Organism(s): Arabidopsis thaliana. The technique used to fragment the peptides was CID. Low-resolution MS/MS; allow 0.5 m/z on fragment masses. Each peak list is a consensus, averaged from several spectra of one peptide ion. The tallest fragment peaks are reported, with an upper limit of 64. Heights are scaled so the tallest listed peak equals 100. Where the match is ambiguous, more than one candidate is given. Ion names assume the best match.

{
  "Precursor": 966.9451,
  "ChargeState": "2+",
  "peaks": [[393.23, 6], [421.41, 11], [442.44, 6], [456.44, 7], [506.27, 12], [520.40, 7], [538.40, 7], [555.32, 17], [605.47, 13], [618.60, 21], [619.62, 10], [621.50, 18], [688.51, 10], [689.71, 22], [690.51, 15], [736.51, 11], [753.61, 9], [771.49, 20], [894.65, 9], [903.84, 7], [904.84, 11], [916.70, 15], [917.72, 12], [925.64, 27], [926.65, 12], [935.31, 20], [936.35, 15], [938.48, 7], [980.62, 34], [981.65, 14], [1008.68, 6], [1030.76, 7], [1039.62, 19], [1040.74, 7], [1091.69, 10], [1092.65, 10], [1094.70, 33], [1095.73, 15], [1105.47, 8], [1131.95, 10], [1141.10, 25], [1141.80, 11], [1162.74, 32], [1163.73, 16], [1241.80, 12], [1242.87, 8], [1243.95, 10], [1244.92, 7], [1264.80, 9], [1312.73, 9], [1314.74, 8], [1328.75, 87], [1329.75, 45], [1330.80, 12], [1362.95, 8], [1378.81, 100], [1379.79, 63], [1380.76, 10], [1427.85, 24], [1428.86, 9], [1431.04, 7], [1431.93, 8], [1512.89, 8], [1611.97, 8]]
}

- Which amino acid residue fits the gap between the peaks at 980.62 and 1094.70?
  The distance between the peaks is 114.08, which fits the residue mass of asparagine (N), 114.04.

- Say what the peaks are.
  421.41 [y3 +VM(+15.99)R]; 520.40 [y4 +V]; 621.50 [y5 +T]; 736.51 [y6 +D]; 980.62 [y8 +PF]; 1094.70 [y9 +N]; 1241.80 [y10 +M(+15.99)]; 1328.75 [y11 +S]; 1427.85 [y12 +V]; 393.23 [b4]; 506.27 [b5 +L]; 605.47 [b6 +V]; 1312.73 [b12]; 1512.89 [b14 +TV]; 1611.97 [b15 +V]; 981.65 [y8 isotope]; 1095.73 [y9 isotope]; 1242.87 [y10 isotope]; 1329.75 [y11 isotope]; 1428.86 [y12 isotope]

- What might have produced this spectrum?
  1. DGGYLVSM(+15.99)NPFDTVVM(+15.99)R (0.99)

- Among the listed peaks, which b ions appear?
  b4, b5, b6, b12, b14 and b15.